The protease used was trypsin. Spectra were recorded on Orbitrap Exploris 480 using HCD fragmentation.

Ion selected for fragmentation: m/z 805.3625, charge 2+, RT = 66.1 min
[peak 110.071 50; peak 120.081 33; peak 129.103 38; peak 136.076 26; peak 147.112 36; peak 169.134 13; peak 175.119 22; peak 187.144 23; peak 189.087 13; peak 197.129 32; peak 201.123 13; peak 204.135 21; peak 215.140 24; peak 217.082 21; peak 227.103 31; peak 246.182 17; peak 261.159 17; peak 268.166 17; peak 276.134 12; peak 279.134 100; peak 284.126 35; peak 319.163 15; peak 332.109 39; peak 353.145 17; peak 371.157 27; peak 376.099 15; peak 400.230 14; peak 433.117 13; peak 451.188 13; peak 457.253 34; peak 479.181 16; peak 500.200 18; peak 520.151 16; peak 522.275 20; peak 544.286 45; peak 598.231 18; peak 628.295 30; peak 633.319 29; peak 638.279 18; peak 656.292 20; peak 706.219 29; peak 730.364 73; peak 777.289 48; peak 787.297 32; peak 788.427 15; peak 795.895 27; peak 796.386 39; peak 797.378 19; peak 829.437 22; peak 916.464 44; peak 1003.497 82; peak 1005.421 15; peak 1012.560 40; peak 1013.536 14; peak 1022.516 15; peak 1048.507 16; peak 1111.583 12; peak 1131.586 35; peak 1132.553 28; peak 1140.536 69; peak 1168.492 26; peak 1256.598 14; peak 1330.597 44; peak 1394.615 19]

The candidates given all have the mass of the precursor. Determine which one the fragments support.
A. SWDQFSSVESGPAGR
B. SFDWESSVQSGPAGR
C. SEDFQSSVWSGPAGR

C, sequence SEDFQSSVWSGPAGR. Count the b and y ions that match: 4 for A, 4 for B and 11 for C.

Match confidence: 0.90
Peak assignments: 175.12 (y1) | 400.23 (y4) | 457.25 (y5) | 544.29 (y6) | 730.36 (y7) | 829.44 (y8) | 916.46 (y9) | 1003.50 (y10) | 217.08 (b2) | 332.11 (b3) | 479.18 (b4) | 189.09 (a2) | 120.08 (immonium F)